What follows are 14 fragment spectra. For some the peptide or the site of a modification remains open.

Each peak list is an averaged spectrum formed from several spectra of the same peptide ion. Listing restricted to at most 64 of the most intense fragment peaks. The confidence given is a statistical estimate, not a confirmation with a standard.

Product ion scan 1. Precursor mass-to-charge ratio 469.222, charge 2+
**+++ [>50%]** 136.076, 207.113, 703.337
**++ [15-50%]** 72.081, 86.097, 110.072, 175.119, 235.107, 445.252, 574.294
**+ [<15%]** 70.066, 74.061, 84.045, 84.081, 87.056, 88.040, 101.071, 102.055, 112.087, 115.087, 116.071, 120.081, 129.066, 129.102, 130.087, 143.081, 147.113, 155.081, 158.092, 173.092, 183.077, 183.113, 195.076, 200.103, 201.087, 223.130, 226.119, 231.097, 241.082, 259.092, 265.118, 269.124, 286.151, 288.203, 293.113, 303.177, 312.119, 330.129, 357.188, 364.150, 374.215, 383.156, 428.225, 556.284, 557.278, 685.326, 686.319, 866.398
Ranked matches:
1. AYEEAAQR | 99%
Calculated mass: 936.4301 Da; Bond coverage: 7 of 7; Protein's organism: Escherichia coli
Fragment ions:
ion	m/z
Imm-E-H2O	84.045
Imm-Q	101.071
Imm-E	102.055
Imm-R-NH3	112.087
internal-AA-CO	115.087
Imm-Y	136.076
internal-AA	143.081
y1-NH3+	158.092
internal-EA-CO	173.092
y1+	175.119
internal-EA-H2O	183.077
internal-AQ	200.103
internal-EA	201.087
a2+	207.113
y4++	223.130
internal-EE-CO	231.097
b2+	235.107
internal-EE-H2O	241.082
internal-EE	259.092
internal-YE-CO	265.118
y2-NH3+	286.151
internal-YE	293.113
y2+	303.177
internal-EEA-H2O	312.119
internal-EEA	330.129
y3-NH3+	357.188
b3+	364.150
y3+	374.215
y4-NH3+	428.225
y4+	445.252
y5-H2O+	556.284
y5-H2O+ M+1	557.278
y5+	574.294
y6-H2O+	685.326
y6-H2O+ M+1	686.319
y6+	703.337
y7+	866.398

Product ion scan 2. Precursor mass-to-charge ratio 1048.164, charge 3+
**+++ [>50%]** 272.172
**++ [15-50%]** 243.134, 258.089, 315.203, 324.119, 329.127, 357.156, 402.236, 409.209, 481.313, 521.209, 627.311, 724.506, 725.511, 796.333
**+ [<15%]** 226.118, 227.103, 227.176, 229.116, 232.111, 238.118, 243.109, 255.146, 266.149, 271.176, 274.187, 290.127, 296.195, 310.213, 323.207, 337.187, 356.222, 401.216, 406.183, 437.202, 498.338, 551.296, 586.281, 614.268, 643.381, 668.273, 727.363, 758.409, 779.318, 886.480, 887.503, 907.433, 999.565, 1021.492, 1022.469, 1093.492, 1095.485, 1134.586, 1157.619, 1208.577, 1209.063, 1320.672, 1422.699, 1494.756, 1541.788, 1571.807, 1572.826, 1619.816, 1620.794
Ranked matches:
1. APC[Carbamidomethyl]VWLPGN[Deamidated]HDFQPAMYSALQDAGISPAK | 90%
Calculated mass: 3141.4688 Da; Bond coverage: 12 of 28; Protein's organism: Escherichia coli
Fragment ions:
ion	m/z
y3+	315.203
b3+	329.127
y4+	402.236
a5+	586.281
b5+	614.268
y7+	643.381
b6+	727.363
y8+	758.409
y9+	886.480
y10+	999.565
y12+	1157.619
y23++	1208.577
y23++ M+1	1209.063
y13+	1320.672
y16+	1619.816
y16+ M+1	1620.794

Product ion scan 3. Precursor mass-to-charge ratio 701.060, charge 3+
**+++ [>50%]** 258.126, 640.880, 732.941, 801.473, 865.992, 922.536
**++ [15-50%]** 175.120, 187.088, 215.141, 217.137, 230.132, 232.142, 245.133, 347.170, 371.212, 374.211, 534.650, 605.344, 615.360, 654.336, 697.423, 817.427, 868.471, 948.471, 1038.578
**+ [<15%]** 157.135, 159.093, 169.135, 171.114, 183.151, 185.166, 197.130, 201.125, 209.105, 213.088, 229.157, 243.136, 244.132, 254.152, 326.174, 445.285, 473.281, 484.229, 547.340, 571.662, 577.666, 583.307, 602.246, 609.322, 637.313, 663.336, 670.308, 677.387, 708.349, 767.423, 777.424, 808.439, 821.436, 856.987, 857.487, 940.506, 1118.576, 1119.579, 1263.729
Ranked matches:
1. AWLEHALPLIAEQLQGRR | 90%
Calculated mass: 2100.1592 Da; Bond coverage: 8 of 17; Protein's organism: Escherichia coli
Fragment ions:
ion	m/z
Imm-W	159.093
y1+	175.120
internal-HA	209.105
internal-LE-CO	215.141
a2+	230.132
internal-LE	243.136
b2+	258.126
b3+	371.212
y15+++	577.666
a5+	609.322
y16+++	615.360
b5+	637.313
y11++	640.880
y17+++	677.387
y12++	697.423
b6+	708.349
y13++	732.941
y14++	801.473
b7+	821.436
y15-H2O++	856.987
y15-H2O++ M+1	857.487
y15++	865.992
y16++	922.536
y8-NH3+	940.506
y11-NH3+	1263.729

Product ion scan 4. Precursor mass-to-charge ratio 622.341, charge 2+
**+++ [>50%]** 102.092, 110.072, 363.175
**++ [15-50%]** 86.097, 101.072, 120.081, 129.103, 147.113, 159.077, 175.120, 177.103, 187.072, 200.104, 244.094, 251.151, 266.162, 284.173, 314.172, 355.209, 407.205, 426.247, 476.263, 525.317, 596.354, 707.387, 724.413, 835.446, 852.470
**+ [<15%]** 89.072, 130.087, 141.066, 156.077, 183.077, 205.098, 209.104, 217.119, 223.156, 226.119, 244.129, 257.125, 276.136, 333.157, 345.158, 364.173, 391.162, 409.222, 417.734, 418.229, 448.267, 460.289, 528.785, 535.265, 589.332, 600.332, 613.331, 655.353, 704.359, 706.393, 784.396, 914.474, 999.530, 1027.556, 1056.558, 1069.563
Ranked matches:
1. AQIARDELTAR | 99%
Calculated mass: 1242.6680 Da; Bond coverage: 5 of 10; Protein's organism: Escherichia coli
Fragment ions:
ion	m/z
Imm-L/I	86.097
Imm-Q	101.072
y1+	175.120
b2-NH3+	183.077
b2+	200.104
y4+	460.289
y5+	589.332
prec-H2O++	613.331
b6+	655.353
y6+	704.359
b7+	784.396
y8-NH3+	914.474
y9-NH3+	1027.556
b10+	1069.563

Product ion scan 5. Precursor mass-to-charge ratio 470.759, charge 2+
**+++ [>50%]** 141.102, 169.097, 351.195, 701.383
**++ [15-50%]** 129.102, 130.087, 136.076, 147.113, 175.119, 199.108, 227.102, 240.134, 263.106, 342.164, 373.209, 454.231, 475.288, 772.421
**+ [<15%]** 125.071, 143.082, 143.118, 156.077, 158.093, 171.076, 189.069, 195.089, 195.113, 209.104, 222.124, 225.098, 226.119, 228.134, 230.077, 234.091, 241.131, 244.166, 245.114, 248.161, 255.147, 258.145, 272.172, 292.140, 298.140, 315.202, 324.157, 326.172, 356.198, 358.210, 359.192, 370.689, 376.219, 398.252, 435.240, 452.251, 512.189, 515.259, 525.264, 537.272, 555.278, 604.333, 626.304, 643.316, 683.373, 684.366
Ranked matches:
1. APAPEVQTK | 99%
Calculated mass: 939.5025 Da; Bond coverage: 8 of 8; Protein's organism: Escherichia coli
Fragment ions:
ion	m/z
y1-H2O+	129.102
y1-NH3+	130.087
a2+	141.102
y1+	147.113
b2+	169.097
internal-PE-CO	199.108
b3-H2O+	222.124
internal-PE	227.102
internal-VQ	228.134
b3+	240.134
y2+	248.161
internal-APE	298.140
internal-PEV	326.172
y6++	351.195
y3-H2O+	358.210
y3-NH3+	359.192
y3+	376.219
y8++	435.240
internal-PEVQ	454.231
y4+	475.288
internal-PEVQT	555.278
y5+	604.333
y6-H2O+	683.373
y6-H2O+ M+1	684.366
y6+	701.383
y7+	772.421

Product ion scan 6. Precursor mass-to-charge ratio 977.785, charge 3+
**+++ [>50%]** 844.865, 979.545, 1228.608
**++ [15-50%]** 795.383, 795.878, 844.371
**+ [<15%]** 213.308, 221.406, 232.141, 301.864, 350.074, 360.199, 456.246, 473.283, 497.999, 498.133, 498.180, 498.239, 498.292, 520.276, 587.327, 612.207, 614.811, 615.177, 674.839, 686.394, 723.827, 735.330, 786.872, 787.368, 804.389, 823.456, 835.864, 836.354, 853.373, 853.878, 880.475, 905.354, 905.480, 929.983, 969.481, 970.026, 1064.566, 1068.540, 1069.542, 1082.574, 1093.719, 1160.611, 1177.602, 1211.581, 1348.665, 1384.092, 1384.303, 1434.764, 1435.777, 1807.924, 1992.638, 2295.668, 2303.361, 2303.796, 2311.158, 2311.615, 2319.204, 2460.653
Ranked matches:
1. DASGLEVGLPDRQM[Oxidation]GNS[Phospho]EVGHVNLGAGR | 85%
2. DAS[Phospho]GLEVGLPDRQM[Oxidation]GNSEVGHVNLGAGR | 5%
Localization is not certain.
Calculated mass: 2930.3342 Da; Bond coverage: 9 of 27; Protein's organism: Escherichia coli
Fragment ions (best match):
ion	m/z
y2+	232.141
y4+	360.199
y5+	473.283
y6+	587.327
y14-H3PO4++	674.839
y7+	686.394
y14++	723.827
y8+	823.456
y9+	880.475
y10+	979.545
y12-H3PO4+	1177.602
y14-H3PO4+	1348.665

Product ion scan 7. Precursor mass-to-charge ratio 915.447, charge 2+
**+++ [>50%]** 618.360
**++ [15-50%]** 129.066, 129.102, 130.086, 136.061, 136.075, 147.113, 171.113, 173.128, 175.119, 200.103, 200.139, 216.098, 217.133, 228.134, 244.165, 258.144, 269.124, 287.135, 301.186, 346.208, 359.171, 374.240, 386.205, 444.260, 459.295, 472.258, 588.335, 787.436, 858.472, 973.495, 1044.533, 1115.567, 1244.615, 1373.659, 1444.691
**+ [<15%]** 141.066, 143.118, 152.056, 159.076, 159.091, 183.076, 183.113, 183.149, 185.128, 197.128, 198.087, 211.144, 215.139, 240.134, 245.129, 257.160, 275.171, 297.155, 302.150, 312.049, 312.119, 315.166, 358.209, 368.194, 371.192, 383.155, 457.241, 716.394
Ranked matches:
1. ASQVAEEAADAAQELAQK | 99%
Calculated mass: 1828.8803 Da; Bond coverage: 16 of 17
Fragment ions:
ion	m/z
y1-H2O+	129.102
y1-NH3+	130.086
b2-H2O+	141.066
y1+	147.113
b2+	159.076
y2-H2O+	257.160
y2-NH3+	258.144
b3-H2O+	269.124
y2+	275.171
b3+	287.135
internal-SQV-H2O	297.155
internal-SQV	315.166
y3+	346.208
a4+	358.209
b4-H2O+	368.194
internal-QEL	371.192
b4+	386.205
b5+	457.241
y4+	459.295
y5+	588.335
y6+	716.394
y7+	787.436
y8+	858.472
y9+	973.495
y10+	1044.533
y11+	1115.567
y12+	1244.615
y13+	1373.659
y14+	1444.691

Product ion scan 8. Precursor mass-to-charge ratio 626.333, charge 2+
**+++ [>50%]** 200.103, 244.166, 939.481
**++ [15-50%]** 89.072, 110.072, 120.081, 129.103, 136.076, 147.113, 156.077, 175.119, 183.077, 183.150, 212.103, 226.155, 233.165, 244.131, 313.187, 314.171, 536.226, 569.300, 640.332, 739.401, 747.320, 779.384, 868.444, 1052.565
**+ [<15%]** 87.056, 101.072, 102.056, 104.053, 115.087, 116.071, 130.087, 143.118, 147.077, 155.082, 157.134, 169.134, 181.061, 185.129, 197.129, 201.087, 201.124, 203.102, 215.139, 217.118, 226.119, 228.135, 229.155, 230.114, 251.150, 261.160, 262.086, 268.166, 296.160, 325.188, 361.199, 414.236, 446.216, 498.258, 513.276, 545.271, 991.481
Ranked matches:
1. AQLAEVAAHWR | 99%
Calculated mass: 1250.6520 Da; Bond coverage: 9 of 10
Fragment ions:
ion	m/z
Imm-Q	101.072
Imm-E	102.056
Imm-H	110.072
y1+	175.119
b2-NH3+	183.077
b2+	200.103
b3-NH3+	296.160
b3+	313.187
internal-LAE	314.171
y2+	361.199
y3+	498.258
y4+	569.300
y5+	640.332
y6+	739.401
y7+	868.444
y8+	939.481
y9+	1052.565

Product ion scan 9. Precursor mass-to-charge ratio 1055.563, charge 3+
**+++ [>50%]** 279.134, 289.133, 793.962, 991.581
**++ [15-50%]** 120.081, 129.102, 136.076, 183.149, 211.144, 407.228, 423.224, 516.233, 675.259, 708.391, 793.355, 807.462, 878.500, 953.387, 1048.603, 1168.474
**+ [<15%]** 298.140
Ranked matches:
1. APEPVTLVAIGPLTNIALLLSQC[Carbamidomethyl]PEC[Carbamidomethyl]KPY | 90%
Calculated mass: 3163.6661 Da; Bond coverage: 11 of 28; Protein's organism: Escherichia coli
Fragment ions:
ion	m/z
Imm-Y	136.076
internal-PL-CO	183.149
internal-PL	211.144
y2+	279.134
internal-C[Carbamidomethyl]K	289.133
b3+	298.140
y3+	407.228
internal-PEPV	423.224
b7+	708.391
y6+	793.355
b8+	807.462
b9+	878.500
y7+	953.387
b10+	991.581
b11+	1048.603
y9+	1168.474

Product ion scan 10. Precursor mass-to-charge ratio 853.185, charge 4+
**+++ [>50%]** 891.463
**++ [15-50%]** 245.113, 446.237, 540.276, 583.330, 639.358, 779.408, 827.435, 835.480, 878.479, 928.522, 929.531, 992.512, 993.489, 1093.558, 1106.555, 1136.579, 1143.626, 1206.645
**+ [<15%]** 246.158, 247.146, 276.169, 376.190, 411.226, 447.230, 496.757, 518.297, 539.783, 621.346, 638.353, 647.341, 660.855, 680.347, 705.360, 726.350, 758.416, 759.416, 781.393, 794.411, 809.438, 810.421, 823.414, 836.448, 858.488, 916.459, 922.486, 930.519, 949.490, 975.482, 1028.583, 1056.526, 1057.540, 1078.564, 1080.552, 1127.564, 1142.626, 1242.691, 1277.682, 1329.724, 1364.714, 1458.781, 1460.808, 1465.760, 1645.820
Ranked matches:
1. ASSGVYQDKGIPALEEWLTSALTTPFELETR | 99%
Calculated mass: 3408.7089 Da; Bond coverage: 14 of 30; Protein's organism: Escherichia coli
Fragment ions:
ion	m/z
y2+	276.169
internal-PALE	411.226
y7++	446.237
internal-TTPF	447.230
y8++	496.757
y4+	518.297
internal-PALEE	540.276
y5+	647.341
internal-PALEEW	726.350
y6+	794.411
b16++	823.414
y7+	891.463
b17++	916.459
y8+	992.512
a11+	1078.564
y9+	1093.558
b11+	1106.555
y10+	1206.645
y11+	1277.682
y12+	1364.714
y13+	1465.760
b16+	1645.820

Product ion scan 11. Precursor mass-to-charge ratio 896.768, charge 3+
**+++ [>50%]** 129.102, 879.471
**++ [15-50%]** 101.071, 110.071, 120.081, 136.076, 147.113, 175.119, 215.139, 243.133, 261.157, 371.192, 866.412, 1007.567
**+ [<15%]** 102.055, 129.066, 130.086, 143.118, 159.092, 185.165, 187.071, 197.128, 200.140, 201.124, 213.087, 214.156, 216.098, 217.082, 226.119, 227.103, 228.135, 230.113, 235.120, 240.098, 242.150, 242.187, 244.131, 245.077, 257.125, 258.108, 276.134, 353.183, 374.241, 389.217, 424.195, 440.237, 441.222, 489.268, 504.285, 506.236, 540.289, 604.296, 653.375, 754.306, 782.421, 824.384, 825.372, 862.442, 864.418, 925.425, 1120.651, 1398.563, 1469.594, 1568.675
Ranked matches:
1. DEN[Deamidated]GIWHGEETEAVLKPEIVHER | 99%
Calculated mass: 2687.2827 Da; Bond coverage: 11 of 22; Protein's organism: Escherichia coli
Fragment ions:
ion	m/z
Imm-E	102.055
Imm-H	110.071
Imm-W	159.092
y1+	175.119
a2+	217.082
b2+	245.077
y3-NH3+	424.195
y7++	440.237
y3+	441.222
y8++	504.285
y4+	540.289
y5+	653.375
y6+	782.421
y7-NH3+	862.442
y7+	879.471
y8+	1007.567
y9+	1120.651
b12+	1398.563
b13+	1469.594
b14+	1568.675

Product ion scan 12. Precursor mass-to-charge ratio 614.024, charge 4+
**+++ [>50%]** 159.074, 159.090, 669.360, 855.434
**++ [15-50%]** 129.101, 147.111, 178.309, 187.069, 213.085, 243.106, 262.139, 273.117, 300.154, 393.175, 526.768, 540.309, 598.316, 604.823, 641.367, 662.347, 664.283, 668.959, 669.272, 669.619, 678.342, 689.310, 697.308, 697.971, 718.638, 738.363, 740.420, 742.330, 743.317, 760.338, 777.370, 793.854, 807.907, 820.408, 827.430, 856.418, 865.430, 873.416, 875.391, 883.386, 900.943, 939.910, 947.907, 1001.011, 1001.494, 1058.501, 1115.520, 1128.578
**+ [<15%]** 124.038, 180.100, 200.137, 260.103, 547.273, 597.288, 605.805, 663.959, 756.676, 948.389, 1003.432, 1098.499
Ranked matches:
1. DALM[Oxidation]QEYDDKWHQDGLVMDK | 98%
Calculated mass: 2452.0675 Da; Bond coverage: 11 of 19
Fragment ions:
ion	m/z
y1-H2O+	129.101
y1+	147.111
a2+	159.074
Imm-W	159.090
b2+	187.069
y2+	262.139
b3+	300.154
y3+	393.175
y6+	662.347
y16+++	669.619
y17+++	718.638
y7-NH3+	760.338
y7+	777.370
y13++	793.854
y14++	875.391
y15++	939.910

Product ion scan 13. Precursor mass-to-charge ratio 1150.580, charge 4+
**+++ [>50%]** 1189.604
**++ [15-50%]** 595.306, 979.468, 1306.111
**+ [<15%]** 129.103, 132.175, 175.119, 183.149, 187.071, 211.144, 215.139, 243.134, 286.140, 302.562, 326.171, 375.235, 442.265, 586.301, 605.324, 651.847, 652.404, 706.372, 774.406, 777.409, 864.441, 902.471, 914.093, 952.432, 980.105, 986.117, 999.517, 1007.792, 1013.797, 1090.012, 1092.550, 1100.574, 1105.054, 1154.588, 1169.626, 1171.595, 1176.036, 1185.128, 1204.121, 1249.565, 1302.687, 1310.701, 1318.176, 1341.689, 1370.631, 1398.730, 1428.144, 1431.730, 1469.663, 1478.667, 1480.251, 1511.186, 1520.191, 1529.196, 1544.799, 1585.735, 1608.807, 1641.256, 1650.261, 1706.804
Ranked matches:
1. DAVTSAQAQLDVAIQQYN[Deamidated]ANQAMILGTKLEDQPAVQQAATEVR | 40%
2. DAVTSAQAQLDVAIQQYNAN[Deamidated]QAMILGTKLEDQPAVQQAATEVR | 15%
Localization is not certain.
Fragment ions (best match):
ion	m/z
y1+	175.119
b2+	187.071
b3+	286.140
y7+	774.406
y8+	902.471
y11+	1169.626
y22++	1185.128
y25++	1341.689
y29++	1608.807

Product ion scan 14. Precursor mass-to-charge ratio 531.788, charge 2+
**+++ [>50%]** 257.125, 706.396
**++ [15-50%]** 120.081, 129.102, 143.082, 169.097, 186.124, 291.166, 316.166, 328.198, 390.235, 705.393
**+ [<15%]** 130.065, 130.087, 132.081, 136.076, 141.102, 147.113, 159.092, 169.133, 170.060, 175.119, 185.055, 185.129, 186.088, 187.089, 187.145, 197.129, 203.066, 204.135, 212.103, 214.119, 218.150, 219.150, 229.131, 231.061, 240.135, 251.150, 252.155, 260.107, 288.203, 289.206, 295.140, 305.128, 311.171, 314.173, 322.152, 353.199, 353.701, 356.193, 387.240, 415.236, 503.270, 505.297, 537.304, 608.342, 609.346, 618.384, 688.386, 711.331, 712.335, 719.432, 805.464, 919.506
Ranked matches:
1. DDLTISSLAK | 90%
Calculated mass: 1061.5605 Da; Bond coverage: 6 of 9; Protein's organism: Escherichia coli
Fragment ions:
ion	m/z
y1-H2O+	129.102
y1-NH3+	130.087
y1+	147.113
a2+	203.066
y2+	218.150
y2+ M+1	219.150
b2+	231.061
y5+	505.297
y6+	618.384
y7+	719.432

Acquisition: The sample was taken from Escherichia coli. MS2 fragmentation method: HCD.